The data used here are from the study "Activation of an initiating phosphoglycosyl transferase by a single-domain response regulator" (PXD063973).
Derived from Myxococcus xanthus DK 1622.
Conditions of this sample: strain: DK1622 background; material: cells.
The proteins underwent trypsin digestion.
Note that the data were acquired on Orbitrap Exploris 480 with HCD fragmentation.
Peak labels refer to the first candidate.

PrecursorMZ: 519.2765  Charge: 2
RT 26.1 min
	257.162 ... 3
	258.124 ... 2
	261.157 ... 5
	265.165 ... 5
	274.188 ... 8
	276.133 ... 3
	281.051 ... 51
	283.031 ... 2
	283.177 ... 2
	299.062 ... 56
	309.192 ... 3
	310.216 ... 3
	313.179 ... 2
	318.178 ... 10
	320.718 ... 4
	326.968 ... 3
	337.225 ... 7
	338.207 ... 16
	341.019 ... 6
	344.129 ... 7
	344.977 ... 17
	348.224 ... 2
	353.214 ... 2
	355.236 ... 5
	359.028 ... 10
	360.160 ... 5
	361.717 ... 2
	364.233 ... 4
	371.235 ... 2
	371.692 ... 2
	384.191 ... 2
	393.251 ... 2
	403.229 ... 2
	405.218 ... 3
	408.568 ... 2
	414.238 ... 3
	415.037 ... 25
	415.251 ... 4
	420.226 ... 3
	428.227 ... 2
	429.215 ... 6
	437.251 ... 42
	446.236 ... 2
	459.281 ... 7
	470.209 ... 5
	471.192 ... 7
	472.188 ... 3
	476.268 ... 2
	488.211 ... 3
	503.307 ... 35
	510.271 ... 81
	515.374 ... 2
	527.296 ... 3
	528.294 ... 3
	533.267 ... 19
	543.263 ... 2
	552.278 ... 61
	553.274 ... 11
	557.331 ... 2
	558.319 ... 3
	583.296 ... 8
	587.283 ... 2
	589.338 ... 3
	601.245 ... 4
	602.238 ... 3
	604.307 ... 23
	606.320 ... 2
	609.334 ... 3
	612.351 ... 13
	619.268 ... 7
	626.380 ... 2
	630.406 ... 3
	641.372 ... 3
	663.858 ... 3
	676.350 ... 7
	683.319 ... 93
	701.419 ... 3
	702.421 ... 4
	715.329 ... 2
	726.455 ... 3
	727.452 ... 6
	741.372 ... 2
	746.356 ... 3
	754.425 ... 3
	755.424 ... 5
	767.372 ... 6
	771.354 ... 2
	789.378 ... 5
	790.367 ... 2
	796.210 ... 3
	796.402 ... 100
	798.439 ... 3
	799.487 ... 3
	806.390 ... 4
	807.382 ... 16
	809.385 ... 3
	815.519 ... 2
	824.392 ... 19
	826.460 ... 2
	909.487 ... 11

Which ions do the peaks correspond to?
- y2, 274.188
- y3, 437.251
- y4, 552.278
- y5, 683.319
- y6, 796.402
- y7, 909.487
- b3, 355.236
- y2-NH3, 257.162
- y3-NH3, 420.226
- b3-H2O, 337.225
- b3-NH3, 338.207
- b5-H2O, 583.296
- b6-H2O, 746.356
- precursor-H2O++, 510.271
- internal LMD, 360.160

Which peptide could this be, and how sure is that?
#1 QLLMDYVR [very strong]

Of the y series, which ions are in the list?
y2, y3, y4, y5, y6 and y7.